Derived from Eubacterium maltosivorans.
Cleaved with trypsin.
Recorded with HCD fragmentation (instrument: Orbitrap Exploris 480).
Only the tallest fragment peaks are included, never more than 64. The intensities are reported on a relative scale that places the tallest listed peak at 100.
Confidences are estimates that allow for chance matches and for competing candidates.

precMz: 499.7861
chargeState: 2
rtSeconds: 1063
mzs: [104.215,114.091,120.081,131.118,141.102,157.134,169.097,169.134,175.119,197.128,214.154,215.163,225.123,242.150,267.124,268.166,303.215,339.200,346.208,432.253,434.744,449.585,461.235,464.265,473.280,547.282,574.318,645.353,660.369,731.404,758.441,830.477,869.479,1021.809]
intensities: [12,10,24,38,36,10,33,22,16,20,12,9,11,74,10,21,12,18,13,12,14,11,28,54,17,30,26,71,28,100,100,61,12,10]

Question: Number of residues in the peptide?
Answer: A total of 9 residues.

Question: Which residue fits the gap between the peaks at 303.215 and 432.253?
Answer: The gap amounts to 129.038; the matching residue is glutamate (E) at residue mass 129.043.

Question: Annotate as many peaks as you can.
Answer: 141.10 a(2) | 169.10 b(2) | 169.13 int(PV-CO) | 175.12 y(1) | 197.13 int(PV) | 268.17 b(3) | 303.22 y(2) | 339.20 b(4) | 432.25 y(3) | 464.27 y(8)²⁺ | 547.28 y(4) | 660.37 y(5) | 731.40 y(6) | 830.48 y(7)

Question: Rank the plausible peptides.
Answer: APVAIDEKR
Chance of being right: 99%

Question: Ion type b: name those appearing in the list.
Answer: b2, b3 and b4.

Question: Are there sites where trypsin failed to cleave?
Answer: 1 altogether: after K8.